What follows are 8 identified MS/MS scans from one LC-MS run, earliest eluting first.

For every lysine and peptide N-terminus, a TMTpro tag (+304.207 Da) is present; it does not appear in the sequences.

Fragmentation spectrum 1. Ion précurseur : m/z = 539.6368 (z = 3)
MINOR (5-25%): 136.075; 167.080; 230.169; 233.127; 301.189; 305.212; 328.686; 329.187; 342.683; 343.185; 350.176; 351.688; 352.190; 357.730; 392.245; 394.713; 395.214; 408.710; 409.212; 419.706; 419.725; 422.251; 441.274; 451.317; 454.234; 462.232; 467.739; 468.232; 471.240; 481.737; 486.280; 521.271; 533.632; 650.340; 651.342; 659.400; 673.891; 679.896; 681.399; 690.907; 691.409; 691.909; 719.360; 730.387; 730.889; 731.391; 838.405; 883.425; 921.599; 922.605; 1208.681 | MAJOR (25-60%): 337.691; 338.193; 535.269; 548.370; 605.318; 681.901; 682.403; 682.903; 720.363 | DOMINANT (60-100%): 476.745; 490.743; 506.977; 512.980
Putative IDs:
#1 ARS[Phospho]LEQPK (95%)
Matched peaks: 301.189 b(3)-H3PO4²⁺, 305.212 intact tag, 350.176 b(3)²⁺, 357.730 b(4)-H3PO4²⁺, 422.251 b(5)-H3PO4²⁺, 451.317 y(1), 462.232 b(5)-H2O²⁺, 471.240 b(5)²⁺, 486.280 b(6)-H3PO4²⁺, 506.977 p-H3PO4³⁺, 533.632 p-H2O³⁺, 535.269 b(6)²⁺, 548.370 y(2), 659.400 y(3)-NH3

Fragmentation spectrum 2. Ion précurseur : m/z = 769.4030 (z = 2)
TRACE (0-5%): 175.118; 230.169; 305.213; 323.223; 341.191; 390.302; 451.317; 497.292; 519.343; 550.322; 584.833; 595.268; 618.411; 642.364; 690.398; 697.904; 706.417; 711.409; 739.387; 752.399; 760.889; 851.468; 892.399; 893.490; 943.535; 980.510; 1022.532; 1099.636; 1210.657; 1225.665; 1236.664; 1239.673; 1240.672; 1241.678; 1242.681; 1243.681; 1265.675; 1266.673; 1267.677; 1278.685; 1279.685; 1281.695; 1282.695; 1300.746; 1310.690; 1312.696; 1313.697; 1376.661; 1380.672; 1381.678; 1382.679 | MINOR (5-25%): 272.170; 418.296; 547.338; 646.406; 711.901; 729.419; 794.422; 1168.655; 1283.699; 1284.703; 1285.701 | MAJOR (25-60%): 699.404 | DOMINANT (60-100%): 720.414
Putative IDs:
#1 LEVPAERS[Phospho]PR (99%)
Matched peaks: 175.118 y(1), 272.170 y(2), 305.213 intact tag, 341.191 y(3)-H3PO4, 390.302 a(1), 418.296 b(1), 497.292 y(4)-H3PO4, 519.343 a(2), 547.338 b(2), 550.322 b(7)²⁺, 584.833 b(8)-H3PO4²⁺, 595.268 y(4), 618.411 a(3), 646.406 b(3), 720.414 p-H3PO4²⁺, 760.889 p-NH3²⁺, 794.422 y(7)-H3PO4, 892.399 y(7), 893.490 y(8)-H3PO4, 943.535 b(6), 1022.532 y(9)-H3PO4, 1099.636 b(7), 1168.655 b(8)-H3PO4

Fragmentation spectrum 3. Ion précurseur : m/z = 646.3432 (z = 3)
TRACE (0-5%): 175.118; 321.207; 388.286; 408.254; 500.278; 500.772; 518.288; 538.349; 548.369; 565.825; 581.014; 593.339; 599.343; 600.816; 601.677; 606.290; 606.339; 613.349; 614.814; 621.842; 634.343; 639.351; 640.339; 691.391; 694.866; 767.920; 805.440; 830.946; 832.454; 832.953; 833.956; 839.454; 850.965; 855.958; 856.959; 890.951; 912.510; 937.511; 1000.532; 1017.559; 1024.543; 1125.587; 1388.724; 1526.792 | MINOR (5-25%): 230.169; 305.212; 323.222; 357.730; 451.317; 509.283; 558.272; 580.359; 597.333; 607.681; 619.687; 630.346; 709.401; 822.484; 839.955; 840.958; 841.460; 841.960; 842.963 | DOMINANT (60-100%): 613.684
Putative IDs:
#1 RLAS[Phospho]TSDIEEK (98%)
Matched peaks: 305.212 intact tag, 323.222 b(3)²⁺, 357.730 b(4)-H3PO4²⁺, 408.254 b(5)-H3PO4²⁺, 451.317 y(1), 509.283 b(7)-H3PO4²⁺, 558.272 b(7)²⁺, 565.825 b(8)-H3PO4²⁺, 580.359 y(2), 613.684 p-H3PO4³⁺, 614.814 b(8)²⁺, 630.346 b(9)-H3PO4²⁺, 640.339 p-H2O³⁺, 691.391 y(3)-H2O, 694.866 b(10)-H3PO4²⁺, 709.401 y(3), 822.484 y(4), 937.511 y(5), 1017.559 b(7)-H3PO4, 1024.543 y(6), 1125.587 y(7), 1388.724 b(10)-H3PO4

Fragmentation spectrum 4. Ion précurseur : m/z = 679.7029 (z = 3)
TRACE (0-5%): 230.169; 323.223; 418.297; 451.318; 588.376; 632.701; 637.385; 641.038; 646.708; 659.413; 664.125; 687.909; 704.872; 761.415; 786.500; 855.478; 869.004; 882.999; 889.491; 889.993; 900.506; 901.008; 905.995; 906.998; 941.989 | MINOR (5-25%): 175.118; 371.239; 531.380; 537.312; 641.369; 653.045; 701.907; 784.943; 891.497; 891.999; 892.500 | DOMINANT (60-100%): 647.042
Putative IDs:
#1 LLPTGPPHREPS[Phospho]PVR (99%)
Matched peaks: 175.118 y(1), 371.239 y(3), 418.297 b(1), 531.380 b(2), 537.312 y(5)-H3PO4, 637.385 b(9)²⁺, 647.042 p-H3PO4³⁺, 701.907 b(10)²⁺, 704.872 y(13)-H3PO4²⁺, 761.415 y(14)-H3PO4²⁺, 784.943 b(12)-H3PO4²⁺, 786.500 b(5), 882.999 b(14)-H3PO4²⁺

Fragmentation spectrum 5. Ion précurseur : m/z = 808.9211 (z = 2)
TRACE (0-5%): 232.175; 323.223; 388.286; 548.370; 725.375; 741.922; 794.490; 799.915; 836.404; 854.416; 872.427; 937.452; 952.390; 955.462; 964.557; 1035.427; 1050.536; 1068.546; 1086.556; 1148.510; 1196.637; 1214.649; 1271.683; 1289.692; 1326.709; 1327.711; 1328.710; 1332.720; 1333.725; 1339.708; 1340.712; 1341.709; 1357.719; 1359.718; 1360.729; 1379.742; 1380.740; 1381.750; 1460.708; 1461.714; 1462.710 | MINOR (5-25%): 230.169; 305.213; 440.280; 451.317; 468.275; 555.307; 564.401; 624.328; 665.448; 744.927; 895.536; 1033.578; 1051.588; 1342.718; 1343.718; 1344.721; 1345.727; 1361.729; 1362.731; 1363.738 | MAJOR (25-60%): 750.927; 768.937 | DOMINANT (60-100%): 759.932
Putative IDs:
#1 YSS[Phospho]TETLK (98%)
Matched peaks: 305.213 intact tag, 440.280 a(1), 451.317 y(1), 468.275 b(1), 555.307 b(2), 564.401 y(2), 624.328 b(3)-H3PO4, 665.448 y(3), 725.375 b(4)-H3PO4, 759.932 p-H3PO4²⁺, 794.490 y(4), 799.915 p-H2O²⁺, 854.416 b(5)-H3PO4, 895.536 y(5), 952.390 b(5), 955.462 b(6)-H3PO4, 964.557 y(6)-H3PO4, 1035.427 b(6)-H2O, 1051.588 y(7)-H3PO4, 1068.546 b(7)-H3PO4, 1148.510 b(7)-H2O

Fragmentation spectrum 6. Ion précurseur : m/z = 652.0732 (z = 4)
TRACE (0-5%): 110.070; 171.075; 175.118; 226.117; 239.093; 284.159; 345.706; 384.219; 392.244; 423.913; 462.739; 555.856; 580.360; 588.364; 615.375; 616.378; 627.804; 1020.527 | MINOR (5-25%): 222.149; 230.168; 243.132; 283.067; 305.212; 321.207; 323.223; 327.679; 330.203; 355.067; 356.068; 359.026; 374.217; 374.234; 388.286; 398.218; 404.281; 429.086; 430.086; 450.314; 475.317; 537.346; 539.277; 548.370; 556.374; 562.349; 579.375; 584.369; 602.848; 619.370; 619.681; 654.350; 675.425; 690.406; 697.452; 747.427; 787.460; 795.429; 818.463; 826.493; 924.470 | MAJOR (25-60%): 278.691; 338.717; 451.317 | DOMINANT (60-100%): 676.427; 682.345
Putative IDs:
#1 S[Phospho]PLIESTANM[Oxidation]ENNQPQK (90%)
Matched peaks: 226.117 QP internal, 243.132 IE internal, 305.212 intact tag, 330.203 y(3)-NH3²⁺, 338.717 y(3)²⁺, 451.317 y(1), 562.349 y(2)-NH3, 579.375 y(2), 584.369 b(3)-H3PO4, 654.350 a(3), 676.427 y(3), 682.345 b(3), 697.452 b(4)-H3PO4, 787.460 y(4)-NH3, 795.429 b(4), 826.493 b(5)-H3PO4, 924.470 b(5)

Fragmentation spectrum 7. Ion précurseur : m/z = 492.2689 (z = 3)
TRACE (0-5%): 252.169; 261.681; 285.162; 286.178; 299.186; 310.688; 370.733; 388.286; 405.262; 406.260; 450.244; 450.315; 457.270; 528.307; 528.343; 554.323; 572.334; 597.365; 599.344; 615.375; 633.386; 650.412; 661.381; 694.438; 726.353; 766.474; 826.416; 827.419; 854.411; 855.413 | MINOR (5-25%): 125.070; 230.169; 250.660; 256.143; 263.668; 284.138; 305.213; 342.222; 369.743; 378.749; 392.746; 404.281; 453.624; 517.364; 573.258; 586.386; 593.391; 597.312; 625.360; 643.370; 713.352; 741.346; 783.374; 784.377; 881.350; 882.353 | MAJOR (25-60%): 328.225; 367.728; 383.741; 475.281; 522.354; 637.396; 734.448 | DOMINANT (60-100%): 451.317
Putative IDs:
#1 TS[Phospho]PAPWK (99%)
Matched peaks: 256.143 PW-CO internal, 284.138 PW internal, 305.213 intact tag, 310.688 y(2)-NH3²⁺, 367.728 y(3)²⁺, 406.260 b(1), 451.317 y(1), 475.281 b(2)-H3PO4, 572.334 b(3)-H3PO4, 573.258 b(2), 637.396 y(2), 643.370 b(4)-H3PO4, 713.352 a(4), 734.448 y(3), 741.346 b(4)

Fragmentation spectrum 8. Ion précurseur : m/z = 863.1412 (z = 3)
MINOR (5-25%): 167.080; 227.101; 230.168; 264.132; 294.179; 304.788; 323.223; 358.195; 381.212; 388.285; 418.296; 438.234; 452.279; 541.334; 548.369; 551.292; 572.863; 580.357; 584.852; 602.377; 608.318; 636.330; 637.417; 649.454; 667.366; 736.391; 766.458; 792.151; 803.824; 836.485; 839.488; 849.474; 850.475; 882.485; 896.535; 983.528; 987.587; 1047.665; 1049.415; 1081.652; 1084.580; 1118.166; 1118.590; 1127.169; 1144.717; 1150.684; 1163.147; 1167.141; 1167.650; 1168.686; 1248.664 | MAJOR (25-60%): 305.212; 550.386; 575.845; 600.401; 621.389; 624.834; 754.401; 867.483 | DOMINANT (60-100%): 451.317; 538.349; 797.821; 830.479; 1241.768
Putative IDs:
#1 LLS[Phospho]PLRDS[Phospho]PPPTSLVVK (98%)
Matched peaks: 305.212 intact tag, 418.296 b(1), 451.317 y(1), 541.334 b(7)-H3PO4²⁺, 550.386 y(2), 572.863 y(8)²⁺, 600.401 b(3)-H3PO4, 621.389 y(9)²⁺, 624.834 b(8)-H3PO4²⁺, 649.454 y(3), 830.479 p-H3PO4³⁺, 896.535 y(14)-H3PO4²⁺, 1047.665 y(7), 1081.652 b(7)-H3PO4, 1144.717 y(8), 1241.768 y(9), 1248.664 b(8)-H3PO4

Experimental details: The sample: fraction: 5. Protease: trypsin. The method of fragmentation was HCD.